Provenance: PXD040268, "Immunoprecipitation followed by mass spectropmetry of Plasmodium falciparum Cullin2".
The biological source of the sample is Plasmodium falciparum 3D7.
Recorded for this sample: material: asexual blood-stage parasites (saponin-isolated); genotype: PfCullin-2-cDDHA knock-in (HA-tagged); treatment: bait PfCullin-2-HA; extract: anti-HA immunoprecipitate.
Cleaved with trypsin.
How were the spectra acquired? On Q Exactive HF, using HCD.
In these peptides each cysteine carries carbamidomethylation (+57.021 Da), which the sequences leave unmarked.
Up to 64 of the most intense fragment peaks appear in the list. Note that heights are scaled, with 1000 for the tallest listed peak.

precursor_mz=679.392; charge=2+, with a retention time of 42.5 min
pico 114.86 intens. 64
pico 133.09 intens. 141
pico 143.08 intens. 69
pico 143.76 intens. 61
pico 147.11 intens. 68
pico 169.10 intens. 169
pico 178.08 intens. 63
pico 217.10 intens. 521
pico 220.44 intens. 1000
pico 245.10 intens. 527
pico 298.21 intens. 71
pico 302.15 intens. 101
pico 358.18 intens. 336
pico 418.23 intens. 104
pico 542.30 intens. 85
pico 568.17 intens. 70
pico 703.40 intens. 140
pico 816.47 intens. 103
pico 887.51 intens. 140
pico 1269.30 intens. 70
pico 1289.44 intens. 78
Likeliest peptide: [+26.0157]-SMLLAILTAAAEK
Match probability: 80%
Not ruled out: none in contention
Measured neutral mass: 1356.769 Da
Identified fragments: 143.08 [AA internal] | 147.11 [y1] | 217.10 [a2] | 245.10 [b2] | 298.21 [LLA internal] | 358.18 [b3] | 418.23 [y4] | 542.30 [b5] | 703.40 [y7] | 816.47 [y8] | 887.51 [y9]